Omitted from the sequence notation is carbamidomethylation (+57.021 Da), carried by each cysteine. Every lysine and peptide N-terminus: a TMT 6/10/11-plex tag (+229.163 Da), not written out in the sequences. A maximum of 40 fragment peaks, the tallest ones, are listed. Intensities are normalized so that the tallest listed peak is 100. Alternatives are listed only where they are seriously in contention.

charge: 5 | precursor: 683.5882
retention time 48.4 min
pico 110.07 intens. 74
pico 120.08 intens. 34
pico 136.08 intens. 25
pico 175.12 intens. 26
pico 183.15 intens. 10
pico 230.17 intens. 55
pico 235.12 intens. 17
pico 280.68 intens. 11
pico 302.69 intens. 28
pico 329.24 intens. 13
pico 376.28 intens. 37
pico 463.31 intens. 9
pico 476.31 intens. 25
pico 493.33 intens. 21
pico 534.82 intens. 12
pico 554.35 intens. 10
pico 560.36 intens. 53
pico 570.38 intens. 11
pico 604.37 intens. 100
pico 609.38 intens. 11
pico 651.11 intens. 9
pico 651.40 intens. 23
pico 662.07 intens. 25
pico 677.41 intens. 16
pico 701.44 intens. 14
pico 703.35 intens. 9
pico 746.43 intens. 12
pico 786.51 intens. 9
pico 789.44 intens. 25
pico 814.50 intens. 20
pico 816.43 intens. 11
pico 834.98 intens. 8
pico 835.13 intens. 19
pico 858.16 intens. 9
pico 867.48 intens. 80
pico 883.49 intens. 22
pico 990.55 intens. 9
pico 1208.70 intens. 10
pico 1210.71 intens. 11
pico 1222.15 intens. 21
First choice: VFQPLPHENKPLTLSSYQTNKER (0.90)
Mass error: -0.9 ppm | Cleavages seen: 9 of 22 | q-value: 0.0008 | Stretches of unproven order: P4-L5, N9-K10, P11-E22
Peaks accounted for:
175.12: y1
883.49: y13 2+
746.43: y15 3+
789.44: y16 3+
835.13: y17 3+
867.48: y18 3+
329.24: b1
476.31: b2
604.37: b3
814.50: b5
786.51: a5
235.12: int. PH
110.07: immonium H
120.08: immonium F
136.08: immonium Y
230.17: intact tag

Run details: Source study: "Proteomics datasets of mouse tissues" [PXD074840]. The sample analysed here came from Mus musculus. Sample details: strain: C57BL/6N; sex: male and female mixed in TMT set. The digesting enzyme was trypsin. The peptide ions were fragmented by HCD; the mass spectrometer was Orbitrap Exploris 240.